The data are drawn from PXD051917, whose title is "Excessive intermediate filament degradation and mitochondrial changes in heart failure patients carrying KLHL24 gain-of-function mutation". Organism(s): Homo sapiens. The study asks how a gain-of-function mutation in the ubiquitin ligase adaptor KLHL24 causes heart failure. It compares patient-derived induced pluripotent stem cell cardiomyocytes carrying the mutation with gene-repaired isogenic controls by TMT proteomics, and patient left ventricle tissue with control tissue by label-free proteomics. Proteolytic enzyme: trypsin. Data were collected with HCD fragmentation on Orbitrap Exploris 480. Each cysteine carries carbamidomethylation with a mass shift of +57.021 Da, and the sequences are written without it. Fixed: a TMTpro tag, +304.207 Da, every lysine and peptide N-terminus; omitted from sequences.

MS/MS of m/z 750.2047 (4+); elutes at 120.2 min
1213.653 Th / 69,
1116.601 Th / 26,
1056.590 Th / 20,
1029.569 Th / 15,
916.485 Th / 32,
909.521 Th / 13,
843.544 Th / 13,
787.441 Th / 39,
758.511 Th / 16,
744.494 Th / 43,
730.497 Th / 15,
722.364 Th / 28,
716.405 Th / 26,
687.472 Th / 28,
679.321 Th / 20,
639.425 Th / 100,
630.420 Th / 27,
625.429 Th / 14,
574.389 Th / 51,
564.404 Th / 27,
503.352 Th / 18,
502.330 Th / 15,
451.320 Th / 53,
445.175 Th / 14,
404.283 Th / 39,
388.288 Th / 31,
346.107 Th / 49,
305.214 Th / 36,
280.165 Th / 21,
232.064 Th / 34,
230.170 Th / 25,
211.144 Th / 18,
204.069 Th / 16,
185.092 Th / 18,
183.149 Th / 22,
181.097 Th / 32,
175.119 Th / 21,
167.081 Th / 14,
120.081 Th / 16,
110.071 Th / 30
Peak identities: [(167.081, "internal-PS-H2O"), (175.119, "y1"), (183.149, "internal-PL-CO"), (185.092, "internal-PS"), (211.144, "internal-PL"), (305.214, "tag ion"), (404.283, "b1"), (503.352, "b2"), (574.389, "b3"), (630.420, "b7-H2O^2+"), (639.425, "b7^2+"), (687.472, "b4"), (716.405, "y6"), (744.494, "b9^2+"), (758.511, "b5"), (787.441, "y7"), (843.544, "b11^2+"), (916.485, "y8"), (1029.569, "y9"), (1116.601, "y10"), (1213.653, "y11")]
Proposed sequence: VVALASKPLPTVPSLEAAQQLTR (prob. 99%)
Calculated mass: 2996.7883 Da
Precursor error: +0.5 ppm
Intensity explained: 59%
Bond coverage: 15 of 22
Species: Homo sapiens
Residues whose order the peaks leave open: S6-K7, P8-L9, P10-T11, A18-T22